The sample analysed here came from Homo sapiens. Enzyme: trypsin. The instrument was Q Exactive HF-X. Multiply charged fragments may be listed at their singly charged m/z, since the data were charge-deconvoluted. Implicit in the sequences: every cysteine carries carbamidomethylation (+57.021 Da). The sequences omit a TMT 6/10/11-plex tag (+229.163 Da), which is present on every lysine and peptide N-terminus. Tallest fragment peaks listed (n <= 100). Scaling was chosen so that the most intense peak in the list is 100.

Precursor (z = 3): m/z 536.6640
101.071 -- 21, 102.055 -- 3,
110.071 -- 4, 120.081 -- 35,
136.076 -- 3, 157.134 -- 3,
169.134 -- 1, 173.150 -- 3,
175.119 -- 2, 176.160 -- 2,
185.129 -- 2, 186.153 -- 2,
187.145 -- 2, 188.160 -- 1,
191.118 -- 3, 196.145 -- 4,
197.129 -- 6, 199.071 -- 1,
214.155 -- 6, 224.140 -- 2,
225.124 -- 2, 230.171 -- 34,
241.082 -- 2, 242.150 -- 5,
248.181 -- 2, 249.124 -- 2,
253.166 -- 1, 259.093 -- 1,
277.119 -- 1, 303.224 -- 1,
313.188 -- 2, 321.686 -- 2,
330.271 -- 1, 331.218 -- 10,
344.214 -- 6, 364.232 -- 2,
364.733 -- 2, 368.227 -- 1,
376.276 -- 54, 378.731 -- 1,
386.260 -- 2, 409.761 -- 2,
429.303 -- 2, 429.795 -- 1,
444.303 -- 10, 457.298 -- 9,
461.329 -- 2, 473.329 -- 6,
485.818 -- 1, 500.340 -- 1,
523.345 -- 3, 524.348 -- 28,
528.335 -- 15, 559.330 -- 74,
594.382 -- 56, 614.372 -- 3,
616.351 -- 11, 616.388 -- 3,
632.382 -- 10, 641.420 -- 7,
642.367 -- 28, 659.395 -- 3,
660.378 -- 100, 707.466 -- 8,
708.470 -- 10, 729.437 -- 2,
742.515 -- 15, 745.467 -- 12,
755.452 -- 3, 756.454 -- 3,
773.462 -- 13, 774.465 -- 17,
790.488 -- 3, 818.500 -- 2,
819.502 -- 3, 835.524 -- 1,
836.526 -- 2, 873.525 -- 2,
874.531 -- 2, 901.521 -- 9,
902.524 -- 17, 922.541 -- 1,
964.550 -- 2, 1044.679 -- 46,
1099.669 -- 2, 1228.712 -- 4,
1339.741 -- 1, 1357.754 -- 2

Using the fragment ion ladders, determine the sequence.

The precursor is at m/z 536.6640, its charge is 3+, and its neutral mass is 1606.970 Da.

The y-ion series, read from the C-terminus, with a start of 19.018 (water plus a proton):
y1 376.276: +357.258 = K(+229.16)
y2 523.345: +147.069 = F
y3 594.382: +71.037 = A
y4 707.466: +113.084 = L/I
y5 835.524: +128.058 = Q
Interval from the last y ion to the full peptide (MH+): 772.45 = a gap that this step does not resolve

The b series is read from the N-terminus and starts from a proton (1.007):
b1 331.218: +330.211 = T with the terminal +229.16
b2 444.303: +113.085 = L/I
b3 559.330: +115.027 = D
b4 660.378: +101.048 = T
b5 773.462: +113.084 = L/I
b6 901.521: +128.059 = Q

This spectrum was matched to TLDTIQLAFK, which has a computed mass of 1606.970 Da. Note that the steps do not separate L from I.

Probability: 99%
Assignments: 101.071 is imm Q, 120.081 is imm F, 157.134 is internal-LA-CO, 185.129 is internal-LA, 214.155 is internal-IQ-CO, 230.171 is cleaved tag, 242.150 is internal-IQ, 303.224 is a1, 313.188 is internal-QLA, 331.218 is b1, 376.276 is y1, 444.303 is b2, 523.345 is y2, 559.330 is b3, 594.382 is y3, 632.382 is a4, 642.367 is b4-H2O, 660.378 is b4, 707.466 is y4, 745.467 is a5, 755.452 is b5-H2O, 773.462 is b5, 818.500 is y5-NH3, 835.524 is y5, 873.525 is a6, 901.521 is b6